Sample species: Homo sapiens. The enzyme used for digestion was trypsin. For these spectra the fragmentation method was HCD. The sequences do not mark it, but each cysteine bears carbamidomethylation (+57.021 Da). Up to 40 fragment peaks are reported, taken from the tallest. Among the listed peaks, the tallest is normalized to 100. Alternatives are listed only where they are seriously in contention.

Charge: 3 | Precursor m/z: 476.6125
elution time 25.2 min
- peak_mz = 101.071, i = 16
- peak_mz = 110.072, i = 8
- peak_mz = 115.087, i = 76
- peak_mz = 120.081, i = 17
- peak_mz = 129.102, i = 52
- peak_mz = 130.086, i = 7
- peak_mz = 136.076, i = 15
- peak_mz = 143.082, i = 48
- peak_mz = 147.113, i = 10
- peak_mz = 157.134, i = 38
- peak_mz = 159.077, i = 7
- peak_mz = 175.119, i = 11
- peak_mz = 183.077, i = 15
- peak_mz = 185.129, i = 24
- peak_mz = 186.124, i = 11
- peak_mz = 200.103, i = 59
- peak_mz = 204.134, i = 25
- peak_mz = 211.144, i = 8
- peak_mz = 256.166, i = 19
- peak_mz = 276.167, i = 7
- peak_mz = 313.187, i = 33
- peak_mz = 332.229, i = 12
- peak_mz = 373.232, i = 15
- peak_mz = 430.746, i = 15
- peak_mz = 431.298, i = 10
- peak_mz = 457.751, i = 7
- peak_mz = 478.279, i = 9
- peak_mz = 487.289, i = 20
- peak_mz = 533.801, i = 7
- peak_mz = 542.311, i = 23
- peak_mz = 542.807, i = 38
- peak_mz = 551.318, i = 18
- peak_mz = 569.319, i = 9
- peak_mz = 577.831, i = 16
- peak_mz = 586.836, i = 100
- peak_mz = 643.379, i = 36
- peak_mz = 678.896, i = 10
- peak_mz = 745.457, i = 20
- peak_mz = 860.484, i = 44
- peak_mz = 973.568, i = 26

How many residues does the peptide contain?
14 residues in total.

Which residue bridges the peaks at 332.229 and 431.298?
The interval measures 99.069 and matches valine (V), residue mass 99.068.

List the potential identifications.
AAIAQLN(deam)GKEVKGK, 0.99

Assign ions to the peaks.
586.836 → y11^2
115.087 → a2
200.103 → internal AQ
129.102 → y1-H2O
143.082 → b2
860.484 → y8
542.807 → y10-NH3^2
157.134 → internal AI-CO
643.379 → y12^2
313.187 → internal IAQ
973.568 → y9
204.134 → y2
185.129 → internal AI
542.311 → y10-H2O^2
487.289 → y9^2
745.457 → y7
256.166 → b3
551.318 → y10^2
577.831 → y11-H2O^2
101.071 → immonium Q
373.232 → y7^2
430.746 → y8^2
332.229 → y3
186.124 → y2-H2O
431.298 → y4
147.113 → y1
678.896 → y13^2
478.279 → y9-H2O^2
130.086 → y1-NH3

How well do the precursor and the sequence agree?
The computed m/z is 476.6121; the error is therefore +0.9 ppm.

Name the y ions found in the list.
y1, y2, y3, y4, y7, y8, y9, y10, y11, y12 and y13.

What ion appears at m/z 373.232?
The ion at m/z 373.232 is y7^2, corresponding to the last 7 residues (GKEVKGK), charge 2+.